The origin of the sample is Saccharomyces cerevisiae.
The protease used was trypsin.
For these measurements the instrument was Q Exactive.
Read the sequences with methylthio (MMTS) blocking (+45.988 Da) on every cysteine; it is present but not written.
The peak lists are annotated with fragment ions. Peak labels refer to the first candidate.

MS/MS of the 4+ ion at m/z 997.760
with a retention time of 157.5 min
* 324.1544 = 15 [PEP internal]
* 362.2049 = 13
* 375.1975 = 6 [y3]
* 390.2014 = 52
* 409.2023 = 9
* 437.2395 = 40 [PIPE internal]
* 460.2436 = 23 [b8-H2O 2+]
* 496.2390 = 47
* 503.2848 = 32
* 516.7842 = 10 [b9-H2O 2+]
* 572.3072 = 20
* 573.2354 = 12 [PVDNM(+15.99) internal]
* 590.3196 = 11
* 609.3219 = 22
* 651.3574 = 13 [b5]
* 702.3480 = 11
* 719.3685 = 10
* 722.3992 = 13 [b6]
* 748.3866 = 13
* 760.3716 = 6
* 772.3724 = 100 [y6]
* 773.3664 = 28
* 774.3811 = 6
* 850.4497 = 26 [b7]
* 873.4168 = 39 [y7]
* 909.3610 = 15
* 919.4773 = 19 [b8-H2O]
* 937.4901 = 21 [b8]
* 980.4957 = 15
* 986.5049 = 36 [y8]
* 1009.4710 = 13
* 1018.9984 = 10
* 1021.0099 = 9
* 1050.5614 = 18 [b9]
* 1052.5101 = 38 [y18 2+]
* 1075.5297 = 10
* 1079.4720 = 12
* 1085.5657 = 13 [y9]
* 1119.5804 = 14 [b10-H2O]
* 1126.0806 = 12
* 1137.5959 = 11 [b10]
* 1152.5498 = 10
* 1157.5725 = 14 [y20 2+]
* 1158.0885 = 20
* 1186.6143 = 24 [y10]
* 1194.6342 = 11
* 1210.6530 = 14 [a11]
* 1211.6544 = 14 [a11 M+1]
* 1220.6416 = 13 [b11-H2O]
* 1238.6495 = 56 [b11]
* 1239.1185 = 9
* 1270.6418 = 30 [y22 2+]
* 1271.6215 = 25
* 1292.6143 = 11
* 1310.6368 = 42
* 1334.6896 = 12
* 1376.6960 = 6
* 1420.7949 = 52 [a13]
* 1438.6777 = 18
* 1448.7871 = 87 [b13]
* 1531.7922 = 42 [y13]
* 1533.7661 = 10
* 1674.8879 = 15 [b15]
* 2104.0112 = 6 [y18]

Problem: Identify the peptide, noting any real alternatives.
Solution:
1) RISFFAQSLSTPIPEPLPVDNM(+15.99)PTFTVLTPHYAER 0.99

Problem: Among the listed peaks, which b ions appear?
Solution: b5, b6, b7, b8, b9, b10, b11, b13 and b15.

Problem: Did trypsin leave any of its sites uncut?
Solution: 1, on the C-terminal side of R1.

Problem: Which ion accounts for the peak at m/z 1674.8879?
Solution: That's b15 at m/z 1674.8879, in other words the first 15 residues (RISFFAQSLSTPIPE), charge 1+.